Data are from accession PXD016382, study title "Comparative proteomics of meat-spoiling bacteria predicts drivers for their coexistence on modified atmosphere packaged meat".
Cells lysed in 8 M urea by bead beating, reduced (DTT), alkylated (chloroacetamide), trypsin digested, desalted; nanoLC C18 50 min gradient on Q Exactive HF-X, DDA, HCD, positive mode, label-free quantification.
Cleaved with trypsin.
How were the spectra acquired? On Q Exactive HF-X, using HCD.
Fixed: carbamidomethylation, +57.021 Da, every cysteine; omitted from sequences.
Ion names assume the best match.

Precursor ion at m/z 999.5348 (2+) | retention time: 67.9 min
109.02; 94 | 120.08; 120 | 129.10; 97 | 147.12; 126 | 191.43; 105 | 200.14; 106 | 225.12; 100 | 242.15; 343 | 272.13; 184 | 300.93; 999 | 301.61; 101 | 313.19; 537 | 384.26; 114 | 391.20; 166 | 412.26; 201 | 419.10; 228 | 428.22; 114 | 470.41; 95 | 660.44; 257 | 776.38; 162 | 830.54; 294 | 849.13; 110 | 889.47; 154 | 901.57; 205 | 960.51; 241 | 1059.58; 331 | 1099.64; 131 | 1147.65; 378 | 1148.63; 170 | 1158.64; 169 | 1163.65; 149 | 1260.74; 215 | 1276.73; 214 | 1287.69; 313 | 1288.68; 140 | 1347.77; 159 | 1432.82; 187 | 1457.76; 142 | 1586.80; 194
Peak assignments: y1 147.12, y6 660.44, y8 830.54, y11 1147.65, y12 1260.74, y14 1432.82, b3 272.13, a2 129.10, Imm-F 120.08
Top hit: VGDFM[+15.9949]TAIDMAGLSLTLVK (0.75) or VGDFMTAIDM[+15.9949]AGLSLTLVK (0.15)
Source protein: DhaKLM operon coactivator DhaQ (CKN69_02455, A0A4R9CMS6); Protein positions: 292-310; Species: Carnobacterium divergens
Further peaks fit a co-eluting peptide: IQAVEGIEVVAINDLTDAK, charge 2, m/z 999.56; its peaks: b2 242.15, b3 313.19, b4 412.26, y8 889.47, y9 960.51, y10 1059.58, y11 1158.64, y12 1287.69